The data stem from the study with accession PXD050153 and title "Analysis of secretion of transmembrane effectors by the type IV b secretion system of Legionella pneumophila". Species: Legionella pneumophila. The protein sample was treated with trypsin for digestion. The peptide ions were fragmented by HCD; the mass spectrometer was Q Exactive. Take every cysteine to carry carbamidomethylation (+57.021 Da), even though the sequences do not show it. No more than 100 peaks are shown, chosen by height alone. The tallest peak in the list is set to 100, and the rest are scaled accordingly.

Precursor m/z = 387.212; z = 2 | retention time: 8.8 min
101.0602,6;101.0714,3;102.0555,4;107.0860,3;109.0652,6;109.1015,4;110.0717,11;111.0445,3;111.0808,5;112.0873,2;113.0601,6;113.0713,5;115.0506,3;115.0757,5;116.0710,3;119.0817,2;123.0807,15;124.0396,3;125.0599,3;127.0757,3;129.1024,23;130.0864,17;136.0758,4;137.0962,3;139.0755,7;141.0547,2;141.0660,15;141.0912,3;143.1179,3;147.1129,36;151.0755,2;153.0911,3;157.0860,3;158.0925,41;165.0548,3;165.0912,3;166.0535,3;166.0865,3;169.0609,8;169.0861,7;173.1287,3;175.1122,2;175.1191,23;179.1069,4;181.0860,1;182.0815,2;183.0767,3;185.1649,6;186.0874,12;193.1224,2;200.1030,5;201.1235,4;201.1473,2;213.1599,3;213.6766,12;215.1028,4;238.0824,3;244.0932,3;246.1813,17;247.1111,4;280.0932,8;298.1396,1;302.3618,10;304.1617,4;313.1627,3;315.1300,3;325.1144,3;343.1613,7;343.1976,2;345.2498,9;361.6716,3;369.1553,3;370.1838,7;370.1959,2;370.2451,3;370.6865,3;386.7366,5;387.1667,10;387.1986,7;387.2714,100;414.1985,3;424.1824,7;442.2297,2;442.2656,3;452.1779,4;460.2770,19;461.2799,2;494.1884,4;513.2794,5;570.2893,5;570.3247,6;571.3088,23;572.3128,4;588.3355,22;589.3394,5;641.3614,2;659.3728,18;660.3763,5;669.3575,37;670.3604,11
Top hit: NAQDVVK (prob. 99%)
Calculated mass: 772.4079 Da; Bond coverage: 6 of 6; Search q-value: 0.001; Neutral mass: 772.409 Da; Residues whose order the peaks leave open: none
Fragment matches:
| m/z | ion |
|---|---|
| 158.0925 | a2 |
| 147.1129 | y1 |
| 129.1024 | y1-H2O |
| 571.3088 | y5-NH3 |
| 588.3355 | y5 |
| 460.2770 | y4 |
| 659.3728 | y6 |
| 246.1813 | y2 |
| 130.0864 | y1-NH3 |
| 186.0874 | b2 |
| 345.2498 | y3 |
| 169.0609 | b2-NH3 |
| 343.1613 | internal-QDV |
| 570.3247 | y5-H2O |
| 589.3394 | y5 isotope |
| 660.3763 | y6 isotope |
| 572.3128 | y5-NH3 isotope |
| 315.1300 | internal-AQD |
| 414.1985 | internal-AQDV |
| 442.2656 | y4-H2O |
| 101.0714 | immonium Q |
| 461.2799 | y4 isotope |
| 641.3614 | y6-H2O |
| 442.2297 | internal-QDVV |